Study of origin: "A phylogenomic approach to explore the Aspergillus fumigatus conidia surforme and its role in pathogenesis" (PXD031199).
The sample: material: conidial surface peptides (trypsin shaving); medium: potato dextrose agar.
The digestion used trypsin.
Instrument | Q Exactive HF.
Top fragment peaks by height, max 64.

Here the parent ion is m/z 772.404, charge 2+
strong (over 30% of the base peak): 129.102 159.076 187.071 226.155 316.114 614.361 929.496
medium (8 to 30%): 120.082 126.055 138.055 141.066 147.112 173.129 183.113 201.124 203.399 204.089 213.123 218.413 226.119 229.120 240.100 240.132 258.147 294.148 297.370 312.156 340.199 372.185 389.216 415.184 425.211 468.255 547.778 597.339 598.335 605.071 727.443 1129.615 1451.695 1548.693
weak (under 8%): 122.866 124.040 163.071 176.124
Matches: {"GEEVTVSDLPKNQK": "very high, 99%"}
Modifications: none
Formula: C65H110N18O25
Theoretical neutral mass: 1542.7890 Da
Share of listed intensity explained: 70%
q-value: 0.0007
Order not fixed by the main ion series: G1-E2, T5-V6, S7-D8, P10-K11, N12-Q13
Peaks accounted for: 129.102 = y1-H2O, 147.112 = y1, 159.076 = a2, 173.129 = VT-CO internal, 183.113 = VT-H2O internal, 187.071 = b2, 201.124 = VT internal, 226.155 = PK internal, 258.147 = y2-NH3, 316.114 = b3, 340.199 = PKN internal, 372.185 = y3-NH3, 389.216 = y3, 415.184 = b4, 468.255 = PKNQ internal, 597.339 = y5-NH3, 614.361 = y5, 727.443 = y6, 929.496 = y8, 1129.615 = y10